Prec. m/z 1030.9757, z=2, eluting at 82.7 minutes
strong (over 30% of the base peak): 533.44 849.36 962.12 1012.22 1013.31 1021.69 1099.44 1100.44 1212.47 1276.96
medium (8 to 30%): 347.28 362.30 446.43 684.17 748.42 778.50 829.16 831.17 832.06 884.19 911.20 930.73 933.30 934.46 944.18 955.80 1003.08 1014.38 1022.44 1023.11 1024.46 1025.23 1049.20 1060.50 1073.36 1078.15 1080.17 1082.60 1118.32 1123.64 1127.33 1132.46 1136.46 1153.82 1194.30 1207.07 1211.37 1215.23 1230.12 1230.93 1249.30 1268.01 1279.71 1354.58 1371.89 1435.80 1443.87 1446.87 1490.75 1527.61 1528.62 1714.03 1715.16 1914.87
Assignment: EALQEMFISYANMWAEK, 99%
Modified residues: none
Elemental formula: C93H137N21O28S2
Mass error: -0.7 ppm
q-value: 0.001
Organism: Butyrivibrio fibrisolvens
Order taken from the database: E1-E5, M6-F7, Y10-M13, A15-K17
Annotation:
y9	1099.44
y10	1212.47
y7 or b7	849.36
precursor-H2O^2	1021.69
y8	1012.22
y9 isotope	1100.44
y4	533.44
b13	1528.62
b16 or y16-NH3	1914.87
b6-H2O	684.17
y3	347.28
y12	1490.75

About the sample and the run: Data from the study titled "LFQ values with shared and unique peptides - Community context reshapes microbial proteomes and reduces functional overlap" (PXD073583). Digestion: trypsin. Fragmented by CID. Fragment m/z values are accurate only to about 0.5.